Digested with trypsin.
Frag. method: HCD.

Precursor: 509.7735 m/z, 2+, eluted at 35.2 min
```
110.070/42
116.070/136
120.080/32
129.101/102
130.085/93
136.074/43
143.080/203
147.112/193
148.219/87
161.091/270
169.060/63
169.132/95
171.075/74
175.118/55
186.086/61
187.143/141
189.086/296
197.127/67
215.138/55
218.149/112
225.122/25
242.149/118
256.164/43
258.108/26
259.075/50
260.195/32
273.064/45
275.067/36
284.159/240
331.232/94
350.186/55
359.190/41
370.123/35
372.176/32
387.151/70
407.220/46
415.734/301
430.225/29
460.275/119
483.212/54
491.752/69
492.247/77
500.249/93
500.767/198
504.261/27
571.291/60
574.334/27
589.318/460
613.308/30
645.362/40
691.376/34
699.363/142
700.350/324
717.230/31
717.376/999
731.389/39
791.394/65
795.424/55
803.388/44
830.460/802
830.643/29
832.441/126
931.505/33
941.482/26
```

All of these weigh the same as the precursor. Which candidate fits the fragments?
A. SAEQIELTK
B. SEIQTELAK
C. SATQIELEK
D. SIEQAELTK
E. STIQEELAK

E, peptide STIQEELAK.

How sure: confident
Ion assignments:
y(1)-H2O+ 129.101
y(1)-NH3+ 130.085
y(1)+ 147.112
a(2)+ 161.091
b(2)-H2O+ 171.075
internal TI-CO 187.143
b(2)+ 189.086
internal TI-H2O 197.127
internal TI 215.138
y(2)+ 218.149
internal IQ 242.149
internal QE 258.108
b(3)-H2O+ 284.159
y(3)+ 331.232
y(6)-H2O++ 350.186
y(6)++ 359.190
internal EEL 372.176
internal QEE 387.151
y(7)-NH3++ 407.220
y(7)++ 415.734
b(4)+ 430.225
y(4)+ 460.275
parent-H2O++ 500.767
y(5)+ 589.318
y(6)-H2O+ 699.363
y(6)-NH3+ 700.350
y(6)+ 717.376
y(7)+ 830.460
y(8)+ 931.505